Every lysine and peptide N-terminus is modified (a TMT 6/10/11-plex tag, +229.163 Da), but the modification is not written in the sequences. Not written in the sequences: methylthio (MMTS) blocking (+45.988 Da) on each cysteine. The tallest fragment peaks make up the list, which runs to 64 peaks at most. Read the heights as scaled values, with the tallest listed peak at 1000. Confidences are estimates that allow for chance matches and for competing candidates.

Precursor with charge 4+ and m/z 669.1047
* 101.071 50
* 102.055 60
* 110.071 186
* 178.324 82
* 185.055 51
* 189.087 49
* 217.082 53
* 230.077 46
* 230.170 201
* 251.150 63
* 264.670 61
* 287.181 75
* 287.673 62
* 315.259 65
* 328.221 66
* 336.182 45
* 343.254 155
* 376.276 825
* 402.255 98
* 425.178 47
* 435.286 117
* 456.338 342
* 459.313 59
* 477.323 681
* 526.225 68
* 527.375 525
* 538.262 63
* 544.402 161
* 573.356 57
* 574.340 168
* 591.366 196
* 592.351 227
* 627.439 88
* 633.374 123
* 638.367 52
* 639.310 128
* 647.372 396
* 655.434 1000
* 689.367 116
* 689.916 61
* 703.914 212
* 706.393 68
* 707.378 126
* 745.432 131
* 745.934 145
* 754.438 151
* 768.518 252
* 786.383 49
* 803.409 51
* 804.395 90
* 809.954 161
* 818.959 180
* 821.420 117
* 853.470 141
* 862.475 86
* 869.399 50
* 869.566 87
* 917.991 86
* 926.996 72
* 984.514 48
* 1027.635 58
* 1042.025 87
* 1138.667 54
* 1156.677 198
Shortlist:
* ILAQITGTEHLTESEN(+0.98)DNTK, 85%
* ILAQITGTEHLTESENDN(+0.98)TK, 10%
These differ only in where the modification sits.
Modifications: deamidation on N16; Formula: C108[13C]8H191N27[15N]2O42; Theoretical neutral mass: 2672.3910 Da; Error: -0.5 ppm; Intensity explained: 84%; Backbone bonds with an ion: 18 of 19; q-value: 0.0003; Protein's organism: Mus musculus; Observed mass: 2672.390 Da
Fragment assignments (top candidate):
* 376.28 = y(1)+
* 477.32 = y(2)+
* 591.37 = y(3)+
* 706.39 = y(4)+
* 821.42 = y(5)+
* 343.25 = b(1)+
* 456.34 = b(2)+
* 527.38 = b(3)+
* 655.43 = b(4)+
* 768.52 = b(5)+
* 869.57 = b(6)+
* 1027.64 = b(8)+
* 1156.68 = b(9)+
* 647.37 = b(10)++
* 703.91 = b(11)++
* 754.44 = b(12)++
* 818.96 = b(13)++
* 862.48 = b(14)++
* 927.00 = b(15)++
* 984.51 = b(16)++
* 1042.03 = b(17)++
* 459.31 = y(2)-H2O+
* 573.36 = y(3)-H2O+
* 574.34 = y(3)-NH3+
* 287.18 = y(3)-H2O++
* 287.67 = y(3)-NH3++
* 689.37 = y(4)-NH3+
* 803.41 = y(5)-H2O+
* 804.40 = y(5)-NH3+
* 1138.67 = b(9)-H2O+
* 638.37 = b(10)-H2O++
* 745.43 = b(12)-H2O++
* 809.95 = b(13)-H2O++
* 853.47 = b(14)-H2O++
* 917.99 = b(15)-H2O++
* 315.26 = a(1)+
* 627.44 = a(4)+
* 189.09 = int ES-CO
* 217.08 = int ES
* 230.08 = int DN
* 251.15 = int HL
* 425.18 = int GTEH
* 101.07 = imm. Q
* 102.06 = imm. E
* 110.07 = imm. H
* 230.17 = cleaved tag
* 745.93 = b(12)-H2O++ 13C

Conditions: Sample: Mus musculus. Sample details: strain: C57BL/6J; material: quadriceps muscle; extract: TiO2 phosphopeptide enrichment (acetyl-lysine flow-through); sex: male; mixed groups: young, aged, aged + Corylin, pooled reference. Enzyme: trypsin. Instrument = Orbitrap Fusion Lumos.